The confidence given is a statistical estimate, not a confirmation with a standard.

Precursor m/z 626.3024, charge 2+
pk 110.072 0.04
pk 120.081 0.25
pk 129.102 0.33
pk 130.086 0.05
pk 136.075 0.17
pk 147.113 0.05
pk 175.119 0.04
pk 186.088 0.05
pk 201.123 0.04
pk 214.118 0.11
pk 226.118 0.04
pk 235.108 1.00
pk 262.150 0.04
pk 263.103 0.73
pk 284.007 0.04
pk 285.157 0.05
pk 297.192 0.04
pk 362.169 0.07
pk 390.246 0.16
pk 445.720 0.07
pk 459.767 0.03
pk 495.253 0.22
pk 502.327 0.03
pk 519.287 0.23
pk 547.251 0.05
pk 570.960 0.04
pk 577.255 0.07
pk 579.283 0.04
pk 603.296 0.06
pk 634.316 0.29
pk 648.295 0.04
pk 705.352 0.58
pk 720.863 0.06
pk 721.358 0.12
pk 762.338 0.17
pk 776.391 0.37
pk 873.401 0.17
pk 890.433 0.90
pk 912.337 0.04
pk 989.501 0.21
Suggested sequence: DFVNAADESRK
Probability: 99%
Next best: none in contention
Molecular formula: C52H82N16O20
Theoretical neutral mass: 1250.5891 Da
Mass error: +0.9 ppm
Cleavages seen: 8 of 10
From protein: Serpin B13 (SERPINB13, Q9UIV8)
Precursor neutral mass: 1250.590 Da
Order not fixed by the main ion series: D1-F2, S9-R10
Explained peaks:
* 120.081 = immonium F
* 129.102 = y1-H2O
* 130.086 = y1-NH3
* 147.113 = y1
* 186.088 = NA internal
* 214.118 = VN internal
* 235.108 = a2
* 263.103 = b2
* 285.157 = VNA internal
* 362.169 = b3
* 390.246 = y3
* 445.720 = y8 2+
* 495.253 = y9 2+
* 519.287 = y4
* 547.251 = b5
* 634.316 = y5
* 705.352 = y6
* 776.391 = y7
* 873.401 = y8-NH3
* 890.433 = y8
* 989.501 = y9

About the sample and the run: The biological source of the sample is Homo sapiens. The fragmentation method was HCD.